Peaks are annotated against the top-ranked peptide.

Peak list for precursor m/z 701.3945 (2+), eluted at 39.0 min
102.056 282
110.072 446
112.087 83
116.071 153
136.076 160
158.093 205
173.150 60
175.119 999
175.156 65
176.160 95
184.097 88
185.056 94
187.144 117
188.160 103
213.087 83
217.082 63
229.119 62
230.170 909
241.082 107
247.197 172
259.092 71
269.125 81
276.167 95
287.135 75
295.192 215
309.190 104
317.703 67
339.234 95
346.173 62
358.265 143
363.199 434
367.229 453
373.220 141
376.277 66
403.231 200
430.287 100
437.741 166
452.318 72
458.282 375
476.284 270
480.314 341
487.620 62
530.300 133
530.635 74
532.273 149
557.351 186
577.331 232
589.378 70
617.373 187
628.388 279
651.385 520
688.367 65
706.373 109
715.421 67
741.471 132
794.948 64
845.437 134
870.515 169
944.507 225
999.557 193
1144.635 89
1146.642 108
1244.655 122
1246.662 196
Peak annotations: [(175.119, "y1"), (403.231, "y3"), (532.273, "y4"), (845.437, "y7"), (944.507, "y8"), (458.282, "b1"), (557.351, "b2"), (628.388, "b3"), (741.471, "b4"), (870.515, "b5"), (999.557, "b6"), (158.093, "y1-NH3"), (287.135, "y2-NH3"), (430.287, "a1"), (102.056, "imm(E)"), (112.087, "imm(R-NH3)"), (230.170, "cleaved tag")]
Call: [+229.1629]-K[+100.0160]VALEEVER, fairly confident
PTMs: a TMT 6/10/11-plex tag on the N-terminus and succinylation on K1 | Elemental formula: C58[13C]4H105N14[15N]O21 | Error: +2.2 ppm | Backbone bonds with an ion: 7 of 8 | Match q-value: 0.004

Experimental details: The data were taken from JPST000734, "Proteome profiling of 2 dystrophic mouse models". Material from Mus musculus was analysed. Experimental condition: strain: C57BL/6 background; material: tibialis anterior muscle; health: mixed: healthy and Duchenne muscular dystrophy models; multiplexed genotypes: wild type, mdx, mdx52 (3 mice each); fraction: IEF fraction 25. Enzyme used for proteolysis: trypsin. The mass spectrometer used was Q Exactive, with HCD as the fragmentation method.